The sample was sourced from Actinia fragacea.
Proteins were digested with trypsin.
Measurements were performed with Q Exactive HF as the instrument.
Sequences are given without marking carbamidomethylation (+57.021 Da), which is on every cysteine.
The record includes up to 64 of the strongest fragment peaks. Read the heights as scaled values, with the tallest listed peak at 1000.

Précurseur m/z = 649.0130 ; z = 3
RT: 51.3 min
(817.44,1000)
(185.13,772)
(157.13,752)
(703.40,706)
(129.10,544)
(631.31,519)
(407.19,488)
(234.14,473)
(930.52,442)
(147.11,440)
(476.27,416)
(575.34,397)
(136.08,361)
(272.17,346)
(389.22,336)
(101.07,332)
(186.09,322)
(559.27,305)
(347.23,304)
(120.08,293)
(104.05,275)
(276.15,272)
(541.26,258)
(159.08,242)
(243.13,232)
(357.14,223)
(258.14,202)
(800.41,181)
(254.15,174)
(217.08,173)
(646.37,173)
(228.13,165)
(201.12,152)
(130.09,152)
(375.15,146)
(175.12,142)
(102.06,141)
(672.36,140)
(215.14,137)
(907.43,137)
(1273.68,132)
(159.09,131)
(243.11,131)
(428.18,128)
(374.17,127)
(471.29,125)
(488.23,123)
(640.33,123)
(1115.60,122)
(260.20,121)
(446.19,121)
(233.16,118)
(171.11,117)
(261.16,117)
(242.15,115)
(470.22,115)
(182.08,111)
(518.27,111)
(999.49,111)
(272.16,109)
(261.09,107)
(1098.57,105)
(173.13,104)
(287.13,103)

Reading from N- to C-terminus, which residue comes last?
Lysine, written K.

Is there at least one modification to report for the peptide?
Negative.

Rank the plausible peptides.
1. IASESALGTGQLNGAVELSK - 0.99

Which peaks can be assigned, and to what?
147.11 is y1+, 234.14 is y2+, 347.23 is y3+, 476.27 is y4+, 575.34 is y5+, 646.37 is y6+, 703.40 is y7+, 817.44 is y8+, 930.52 is y9+, 1115.60 is y11+, 1273.68 is y13+, 185.13 is b2+, 272.16 is b3+, 488.23 is b5+, 559.27 is b6+, 672.36 is b7+, 129.10 is y1-H2O+, 130.09 is y1-NH3+, 800.41 is y8-NH3+, 1098.57 is y11-NH3+, 254.15 is b3-H2O+, 470.22 is b5-H2O+, 541.26 is b6-H2O+, 157.13 is a2+, 159.08 is int. AS, 171.11 is int. LG, 173.13 is int. LS-CO, 186.09 is int. GQ, 201.12 is int. LS, 215.14 is int. EL-CO, 217.08 is int. SE, 228.13 is int. LN, 242.15 is int. QL, 243.11 is int. NGA, 243.13 is int. EL, 287.13 is int. TGQ, 375.15 is int. ASES, 101.07 is immonium Q, 102.06 is immonium E

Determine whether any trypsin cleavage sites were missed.
Zero missed sites.